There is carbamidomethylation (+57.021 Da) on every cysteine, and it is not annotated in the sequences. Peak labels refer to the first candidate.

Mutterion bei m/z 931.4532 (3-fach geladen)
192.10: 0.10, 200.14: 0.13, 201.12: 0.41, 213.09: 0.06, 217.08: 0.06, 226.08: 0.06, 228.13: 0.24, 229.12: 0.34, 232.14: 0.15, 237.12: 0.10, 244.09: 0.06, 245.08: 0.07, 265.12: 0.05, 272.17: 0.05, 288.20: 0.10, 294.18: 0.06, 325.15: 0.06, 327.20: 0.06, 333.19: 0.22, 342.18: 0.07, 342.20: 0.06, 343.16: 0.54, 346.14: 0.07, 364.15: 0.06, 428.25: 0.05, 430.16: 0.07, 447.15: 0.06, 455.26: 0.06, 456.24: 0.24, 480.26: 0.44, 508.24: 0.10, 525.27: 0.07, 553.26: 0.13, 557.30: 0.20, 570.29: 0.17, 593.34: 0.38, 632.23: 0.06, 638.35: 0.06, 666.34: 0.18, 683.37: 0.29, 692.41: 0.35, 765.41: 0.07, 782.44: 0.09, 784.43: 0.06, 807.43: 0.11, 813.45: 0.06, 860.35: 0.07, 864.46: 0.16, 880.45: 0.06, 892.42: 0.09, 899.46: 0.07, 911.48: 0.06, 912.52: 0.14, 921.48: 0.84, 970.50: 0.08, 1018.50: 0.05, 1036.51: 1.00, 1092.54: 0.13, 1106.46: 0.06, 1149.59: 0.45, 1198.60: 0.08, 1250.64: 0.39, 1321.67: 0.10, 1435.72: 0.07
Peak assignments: y(2) 232.14; y(3) 333.19; y(4) 480.26; y(5) 593.34; y(6) 692.41; y(7) 807.43; y(8) 864.46; y(9) 921.48; y(10) 1036.51; y(11) 1149.59; y(12) 1250.64; y(13) 1321.67; y(14) 1435.72; b(2) 229.12; b(3) 343.16; b(4) 456.24; b(5) 570.29; b(6) 683.37; b(7) 782.44; b(8) 911.48; y(10)-H2O 1018.50; b(3)-H2O 325.15; b(5)-NH3 553.26; b(6)-NH3 666.34; b(7)-NH3 765.41; a(2) 201.12; a(4) 428.25; LN-CO internal 200.14; DE-CO internal 217.08; EN-H2O internal 226.08; LN internal 228.13; EN internal 244.09; DE internal 245.08; NIV internal 327.20; NLN internal 342.18; IVE internal 342.20; ADEN internal 430.16; EMAD internal 447.15; LNLN internal 455.26
Peptide: DLNLNIVEMADENATLDGGDVLFTGR
How sure: confident
Precursor neutral mass: 2791.338 Da
Residues whose order the peaks leave open: D1-L2, M9-E12, G25-R26

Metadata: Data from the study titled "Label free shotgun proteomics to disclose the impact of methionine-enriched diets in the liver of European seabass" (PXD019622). The sample analysed here came from Dicentrarchus labrax. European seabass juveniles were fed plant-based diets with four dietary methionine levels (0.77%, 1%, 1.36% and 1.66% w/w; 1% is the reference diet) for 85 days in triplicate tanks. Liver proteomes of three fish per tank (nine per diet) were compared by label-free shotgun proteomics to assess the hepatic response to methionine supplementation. Sample conditions: material: liver; time: 85 days of feeding. The proteins had been digested by trypsin. Source instrument: Q Exactive.